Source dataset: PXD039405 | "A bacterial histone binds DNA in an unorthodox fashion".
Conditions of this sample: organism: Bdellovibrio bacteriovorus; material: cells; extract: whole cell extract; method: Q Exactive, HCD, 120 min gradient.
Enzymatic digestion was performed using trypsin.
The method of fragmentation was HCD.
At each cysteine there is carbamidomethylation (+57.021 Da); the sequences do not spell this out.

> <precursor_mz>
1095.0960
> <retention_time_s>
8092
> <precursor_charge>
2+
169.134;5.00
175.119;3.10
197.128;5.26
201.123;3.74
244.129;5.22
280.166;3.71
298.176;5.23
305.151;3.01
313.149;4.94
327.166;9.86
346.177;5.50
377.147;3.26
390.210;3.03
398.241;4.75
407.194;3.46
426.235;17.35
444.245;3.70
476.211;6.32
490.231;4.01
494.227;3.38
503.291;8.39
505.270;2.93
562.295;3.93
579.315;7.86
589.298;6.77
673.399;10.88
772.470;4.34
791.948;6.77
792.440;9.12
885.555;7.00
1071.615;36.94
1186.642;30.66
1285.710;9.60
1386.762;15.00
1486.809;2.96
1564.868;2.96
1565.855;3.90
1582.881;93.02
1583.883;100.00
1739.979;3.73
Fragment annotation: 175.119 [y(1)], 390.210 [y(3)], 503.291 [y(4)], 673.399 [y(6)], 772.470 [y(7)], 885.555 [y(8)], 1071.615 [y(10)], 1186.642 [y(11)], 1285.710 [y(12)], 1386.762 [y(13)], 1582.881 [y(15)], 791.948 [y(15)^2+], 1564.868 [y(15)-H2O], 1565.855 [y(15)-NH3], 346.177 [b(3)-H2O], 490.231 [b(5)-H2O], 589.298 [b(6)-H2O], 169.134 [int(VP-CO)], 197.128 [int(VP)], 201.123 [int(SI)], 244.129 [int(SGV)], 280.166 [int(PVT-H2O)], 298.176 [int(PVT)], 1583.883 [y(15) isotope]
Candidate: YSISGVPVTVN(+0.98)GELVGILTNR (99%)
Formula: C97H161N25O32 | Theoretical neutral mass: 2188.1739 Da | Mass error: +1.6 ppm | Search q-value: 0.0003 | Source protein: Inosine-5'-monophosphate dehydrogenase (guaB, Q6MLD1) | Protein positions: 116-136 | Taxon: Bdellovibrio bacteriovorus | Measured neutral mass: 2188.177 Da | Order taken from the database: Y1-V6, P7-V8, G12-E13, G16-I17, T19-N20